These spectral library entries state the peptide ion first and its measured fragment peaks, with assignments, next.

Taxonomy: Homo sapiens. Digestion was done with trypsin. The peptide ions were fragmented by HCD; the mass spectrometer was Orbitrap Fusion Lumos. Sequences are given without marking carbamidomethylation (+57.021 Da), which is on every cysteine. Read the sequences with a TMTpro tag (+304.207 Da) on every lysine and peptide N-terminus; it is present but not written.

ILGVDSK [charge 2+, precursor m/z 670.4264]
178.405	52	?
178.411	54	?
230.170	31	?
232.177	7	?
233.180	11	?
237.090	85	?
305.214	39	cleaved tag
388.288	10	?
390.304	37	a1
418.299	100	b1
451.321	34	y1
531.383	42	b2
538.352	76	y2
549.216	9	?
577.211	7	?
580.363	7	?
588.404	27	b3
651.401	10	?
653.379	40	y3
659.478	9	a4
661.421	6	p-H2O++
687.472	29	b4
752.448	11	y4
802.499	58	b5
809.469	54	y5
889.532	12	b6
907.542	9	?
922.553	77	y6
1035.636	16	?
1104.605	17	?
1107.669	7	?
1110.679	19	?
1161.693	7	?
1167.706	6	?
1177.715	25	?
1178.709	78	?
1179.707	88	?
1182.717	55	?
1183.720	68	?
1184.724	94	?
Assignment confidence: confident

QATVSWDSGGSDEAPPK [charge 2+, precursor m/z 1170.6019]
178.406	71	?
178.412	26	?
230.170	7	?
305.214	4	cleaved tag
405.278	3	a1
433.273	18	b1
451.320	22	y1
504.310	12	b2
548.373	15	y2
587.345	3	b3-H2O
605.358	15	b3
627.416	3	y3-H2O
644.423	5	?
645.426	100	y3
676.431	2	a4
686.416	7	b4-H2O
704.427	23	b4
716.463	12	y4
773.450	4	b5-H2O
791.458	11	b5
827.495	3	y5-H2O
845.505	5	y5
929.578	2	?
959.529	4	b6-H2O
977.538	5	b6
1047.562	2	y7
1092.564	18	b7
1161.601	7	y9
1179.595	4	b8
1236.618	3	b9
1248.639	11	y10
1293.641	3	b10
1363.666	4	y11
1495.699	10	b12
1624.738	13	b13
1636.775	5	y13
1667.785	5	a14
1677.758	4	b14-H2O
1695.777	19	b14
1821.986	6	?
Assignment confidence: confident

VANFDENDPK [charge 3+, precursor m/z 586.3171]
120.081	28	immonium F
178.407	9	?
217.082	4	internal DE-CO
217.097	2	?
226.082	5	?
230.077	4	internal ND
230.170	4	?
245.077	7	internal DE
263.103	8	internal FD
274.690	45	y2++
288.134	5	?
305.214	8	cleaved tag
314.685	9	?
324.083	3	?
341.109	4	internal DEN-H2O
359.120	3	internal DEN
376.288	7	a1
388.288	5	?
404.283	35	b1
431.156	2	?
451.321	40	y1
474.147	2	internal DEND
475.321	24	b2
547.371	5	?
548.373	100	y2
561.369	4	a3
588.360	3	?
589.364	59	b3
605.290	2	?
663.400	6	y3
708.437	7	a4
736.432	14	b4
760.417	3	y4-NH3
777.443	3	y4
834.433	4	b5-NH3
851.459	24	b5
980.501	9	b6
1094.544	2	b7
1192.544	2	b8-NH3
1209.570	5	b8
Assignment confidence: confident

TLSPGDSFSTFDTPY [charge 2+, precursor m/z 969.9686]
120.081	17	immonium F
178.403	4	?
178.410	42	?
217.082	8	internal DT
221.128	4	?
230.170	4	?
270.108	7	internal PGD
279.134	100	y2
339.130	5	?
357.140	5	internal SPGD
364.150	7	internal TFD
380.182	6	y3
406.262	12	b1
472.755	4	?
477.198	4	y4-H2O
481.760	5	?
519.347	18	b2
578.384	4	a3
588.369	8	b3-H2O
606.379	63	b3
760.453	4	b5
777.429	4	?
862.485	4	?
875.480	26	b6
944.502	10	b7-H2O
954.383	5	?
962.512	22	b7
1077.593	11	?
1081.585	6	a8
1091.569	5	b8-H2O
1109.580	14	b8
1178.602	6	b9-H2O
1196.612	10	b9
1279.649	9	b10-H2O
1297.660	5	b10
1361.689	5	?
1559.755	16	b12
1660.801	4	b13
1777.902	4	?
1782.913	5	?
Assignment confidence: confident

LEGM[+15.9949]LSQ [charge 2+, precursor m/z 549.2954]
147.076	53	y1
170.045	3	?
178.405	18	?
178.411	19	?
199.071	10	?
201.123	4	internal LS
216.098	9	y2-H2O
217.082	21	y2-NH3
230.170	4	?
234.108	54	y2
302.685	10	?
305.214	4	cleaved tag
329.182	3	y3-H2O
334.107	3	internal EGM[+15.9949]
376.203	9	?
386.748	12	?
390.303	8	a1
418.299	25	b1
430.264	5	?
435.256	10	?
444.262	11	?
451.320	5	?
476.261	5	?
508.291	5	?
547.341	20	b2
586.352	4	b3-H2O
604.363	100	b3
659.405	18	?
687.400	39	b4-CH4SO
751.398	95	b4
772.488	8	?
800.483	14	b5-CH4SO
826.440	3	?
836.487	11	a5
859.520	4	?
864.481	18	b5
869.504	4	?
887.515	9	b6-CH4SO
933.502	5	b6-H2O
951.513	7	b6
Assignment confidence: probable